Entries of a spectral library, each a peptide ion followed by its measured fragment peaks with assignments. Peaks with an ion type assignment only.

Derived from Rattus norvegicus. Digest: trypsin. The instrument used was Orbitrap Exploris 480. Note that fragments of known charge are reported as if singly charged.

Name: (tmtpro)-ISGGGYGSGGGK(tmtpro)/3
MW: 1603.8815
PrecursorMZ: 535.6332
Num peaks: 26
115.050 4 int(GG)
117.065 3 int(SG-CO)
136.075 100 imm Y
145.060 6 int(SG)
184.071 4 int(SGG-H2O)
193.096 4 int(GY-CO)
202.082 3 int(SGG)
221.092 2 int(GY)
226.163 5 y1++
254.673 6 y2++
259.103 2 int(SGGG)
305.213 9 tag ion
390.303 3 a1+
418.298 14 b1+
451.319 19 y1+
505.329 3 b2+
508.340 17 y2+
565.361 24 y3+
619.372 11 b4+
622.383 22 y4+
676.393 67 b5+
709.414 4 y5+
748.425 2 y6-H2O+
811.462 9 a6+
839.456 7 b6+
896.482 8 b7+
Chance of being right: 99%

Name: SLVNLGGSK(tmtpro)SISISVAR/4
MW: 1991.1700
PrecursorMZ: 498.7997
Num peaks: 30
159.113 6 int(SV-CO)
173.128 100 a2+
175.119 16 y1+
183.113 5 b2-H2O+
187.108 10 int(SV)
200.139 14 int(NL-CO)
201.123 55 b2+
214.118 16 int(VN)
228.134 8 int(NL)
229.129 17 y2-NH3+
246.155 9 y2+
270.144 6 int(SIS-H2O)
288.155 3 int(SIS)
300.191 6 b3+
305.213 19 tag ion
327.201 8 int(LVN)
345.223 3 y3+
414.234 8 b4+
432.255 53 y4+
502.329 9 int(SK(tmtpro)-H2O)
509.306 4 b5-H2O+
520.338 3 int(SK(tmtpro))
527.316 5 b5+
545.339 24 y5+
614.360 5 y6-H2O+
632.372 88 y6+
733.429 3 y12++
733.937 4 y12++ isotope
745.455 4 y7+
832.485 8 y8+
Chance of being right: 99%

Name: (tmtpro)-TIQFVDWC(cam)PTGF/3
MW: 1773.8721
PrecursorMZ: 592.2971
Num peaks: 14
120.080 100 imm F
159.091 36 imm W
166.086 26 y1+
171.112 11 int(PT-CO)
181.097 4 int(PT-H2O)
199.107 11 int(PT)
223.107 11 y2+
359.137 4 int(C(cam)PT)
406.261 34 b1+
421.207 7 y4+
519.345 22 b2+
647.404 37 b3+
794.473 8 b4+
1008.566 12 b6+
Chance of being right: 99%